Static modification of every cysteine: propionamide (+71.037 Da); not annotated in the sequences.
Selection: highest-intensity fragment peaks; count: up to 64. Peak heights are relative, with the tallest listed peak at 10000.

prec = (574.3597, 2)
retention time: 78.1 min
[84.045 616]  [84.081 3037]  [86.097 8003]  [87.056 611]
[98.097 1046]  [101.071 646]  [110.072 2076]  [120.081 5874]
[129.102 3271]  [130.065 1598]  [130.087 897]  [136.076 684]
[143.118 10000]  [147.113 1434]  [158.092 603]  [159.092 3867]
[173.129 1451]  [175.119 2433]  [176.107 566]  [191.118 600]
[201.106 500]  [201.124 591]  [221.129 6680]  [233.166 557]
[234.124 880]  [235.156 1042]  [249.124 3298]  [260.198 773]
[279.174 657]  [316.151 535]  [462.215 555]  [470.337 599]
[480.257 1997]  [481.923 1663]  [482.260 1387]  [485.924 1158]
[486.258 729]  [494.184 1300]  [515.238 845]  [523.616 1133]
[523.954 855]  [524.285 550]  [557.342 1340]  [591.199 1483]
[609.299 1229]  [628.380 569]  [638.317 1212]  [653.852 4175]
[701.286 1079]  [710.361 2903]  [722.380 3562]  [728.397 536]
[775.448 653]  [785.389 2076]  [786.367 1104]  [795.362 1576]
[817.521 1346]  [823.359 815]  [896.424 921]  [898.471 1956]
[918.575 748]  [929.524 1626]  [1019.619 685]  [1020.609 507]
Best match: KTTPLLSFLK
Probability: 0.99
Calculated monoisotopic mass: 1146.7012 Da
Intensity explained: 24%
Source protein: Regulator of nonsense transcripts 3B (UPF3B, Q9BZI7)
Protein positions: 196-205
Protein's organism: Homo sapiens
Measured neutral mass: 1146.705 Da
Order taken from the database: P4-F8
Labelled peaks:
84.08,immonium K-NH3
86.10,immonium L/I
120.08,immonium F
129.10,y1-H2O
130.09,y1-NH3
147.11,y1
260.20,y2
817.52,y7
918.58,y8
1019.62,y9

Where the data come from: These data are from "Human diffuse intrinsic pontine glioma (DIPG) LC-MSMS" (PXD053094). The sample was prepared from Homo sapiens. Sample details: material: anti-Flag immunoprecipitate from whole-cell lysate; extract: Flag affinity pull-down, SDS-PAGE gel bands. The enzyme used for digestion was trypsin. The instrument was Q Exactive HF, and the fragmentation method was HCD.